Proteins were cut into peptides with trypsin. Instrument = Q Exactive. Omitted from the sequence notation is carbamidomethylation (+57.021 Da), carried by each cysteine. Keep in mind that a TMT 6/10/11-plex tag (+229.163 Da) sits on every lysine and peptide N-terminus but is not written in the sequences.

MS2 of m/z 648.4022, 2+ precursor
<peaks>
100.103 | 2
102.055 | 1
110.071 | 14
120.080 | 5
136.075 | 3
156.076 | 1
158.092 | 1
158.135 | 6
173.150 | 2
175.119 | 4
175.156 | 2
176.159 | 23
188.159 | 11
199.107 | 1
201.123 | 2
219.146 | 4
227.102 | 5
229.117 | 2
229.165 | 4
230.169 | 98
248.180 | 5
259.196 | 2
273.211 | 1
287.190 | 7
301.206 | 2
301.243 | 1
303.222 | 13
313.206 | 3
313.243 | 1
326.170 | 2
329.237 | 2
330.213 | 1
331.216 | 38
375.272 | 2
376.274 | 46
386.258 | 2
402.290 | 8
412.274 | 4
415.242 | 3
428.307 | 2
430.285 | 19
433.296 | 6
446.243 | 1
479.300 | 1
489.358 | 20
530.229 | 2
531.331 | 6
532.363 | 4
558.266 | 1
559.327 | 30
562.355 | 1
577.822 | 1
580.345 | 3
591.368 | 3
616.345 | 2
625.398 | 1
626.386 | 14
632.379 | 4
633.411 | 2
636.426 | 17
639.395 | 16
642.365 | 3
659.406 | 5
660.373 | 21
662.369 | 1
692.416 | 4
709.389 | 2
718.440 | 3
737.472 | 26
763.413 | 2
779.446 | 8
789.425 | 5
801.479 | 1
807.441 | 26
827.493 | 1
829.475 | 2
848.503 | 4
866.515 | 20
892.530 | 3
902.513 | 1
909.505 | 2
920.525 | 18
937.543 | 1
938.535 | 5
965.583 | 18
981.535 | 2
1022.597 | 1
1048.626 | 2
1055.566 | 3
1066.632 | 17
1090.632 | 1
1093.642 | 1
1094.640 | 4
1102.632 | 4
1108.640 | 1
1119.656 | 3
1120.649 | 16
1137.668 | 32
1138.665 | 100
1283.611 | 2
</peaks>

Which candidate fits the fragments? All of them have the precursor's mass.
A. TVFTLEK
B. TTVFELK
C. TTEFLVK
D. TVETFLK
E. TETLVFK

The peptide is TVETFLK (D).

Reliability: 0.99
Fragment assignments:
ion	m/z
immonium E	102.055
immonium F	120.080
int. VE-CO	201.123
int. VE	229.117
cleaved tag	230.169
a1	303.222
b1	331.216
y1	376.274
a2	402.290
b2-H2O	412.274
b2	430.285
y2	489.358
a3	531.331
b3	559.327
a4	632.379
y3	636.426
p-H2O 2+	639.395
b4-H2O	642.365
b4	660.373
y4	737.472
a5	779.446
b5-H2O	789.425
b5	807.441
y5-H2O	848.503
y5	866.515
a6	892.530
b6-H2O	902.513
b6	920.525
y6	965.583